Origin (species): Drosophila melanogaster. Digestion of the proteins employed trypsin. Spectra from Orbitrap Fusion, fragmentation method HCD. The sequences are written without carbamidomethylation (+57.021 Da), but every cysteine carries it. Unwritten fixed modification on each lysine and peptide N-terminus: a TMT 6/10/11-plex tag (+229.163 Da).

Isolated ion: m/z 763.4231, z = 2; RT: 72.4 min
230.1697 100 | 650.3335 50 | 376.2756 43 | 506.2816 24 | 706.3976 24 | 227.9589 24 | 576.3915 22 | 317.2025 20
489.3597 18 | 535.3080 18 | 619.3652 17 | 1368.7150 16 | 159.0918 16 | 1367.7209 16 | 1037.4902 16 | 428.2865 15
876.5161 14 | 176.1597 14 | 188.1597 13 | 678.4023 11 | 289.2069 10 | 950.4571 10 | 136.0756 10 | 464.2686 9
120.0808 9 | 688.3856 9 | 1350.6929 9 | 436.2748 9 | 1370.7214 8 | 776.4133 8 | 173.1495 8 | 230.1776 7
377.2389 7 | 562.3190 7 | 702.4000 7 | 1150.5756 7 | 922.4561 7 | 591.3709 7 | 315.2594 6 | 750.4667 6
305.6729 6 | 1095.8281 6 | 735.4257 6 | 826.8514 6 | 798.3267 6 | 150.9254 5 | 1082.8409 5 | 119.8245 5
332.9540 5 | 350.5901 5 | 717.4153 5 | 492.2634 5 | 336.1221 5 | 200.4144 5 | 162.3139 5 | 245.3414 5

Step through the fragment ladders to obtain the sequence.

At charge 2+, a precursor m/z of 763.4231 gives a neutral mass of 1524.832 Da.

Here is the y series, read from the C-terminus and starting from water plus a proton (19.018):
y1 376.2756: +357.2578 = K(+229.16)
y2 489.3597: +113.0841 = L/I
y3 576.3915: +87.0318 = S
y5 876.5161: +300.1246 = possibly H + Y, or N + W (order not shown)
How far from the last y ion to MH+? 649.32 = a gap, not read here

b series, reading in from the N-terminus, initial value a proton (1.007):
b1 317.2025: +316.1952 = S with the terminal +229.16
b2 464.2686: +147.0661 = F
b3 535.3080: +71.0394 = A
b4 650.3335: +115.0255 = D
b6 950.4571: +300.1236 = possibly H + Y, or N + W (order not shown)
b7 1037.4902: +87.0331 = S
b8 1150.5756: +113.0854 = L/I
Final b -> MH+ less water: 357.25 = K(+229.16)

What the steps support is SFAD[300.1236]SLK; they leave the rest open. L is written for L/I.

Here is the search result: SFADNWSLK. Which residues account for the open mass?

300.1236 Da is NW, whose residues add up to 300.122.
The peptide's calculated mass is 1524.834 Da.

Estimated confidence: secure, 99%
Peak annotations: 120.0808 -> imm. F, 159.0918 -> imm. W, 230.1697 -> cleaved tag, 289.2069 -> a1, 317.2025 -> b1, 376.2756 -> y1, 436.2748 -> a2, 464.2686 -> b2, 489.3597 -> y2, 535.3080 -> b3, 576.3915 -> y3, 650.3335 -> b4, 876.5161 -> y5, 922.4561 -> a6, 950.4571 -> b6, 1037.4902 -> b7, 1150.5756 -> b8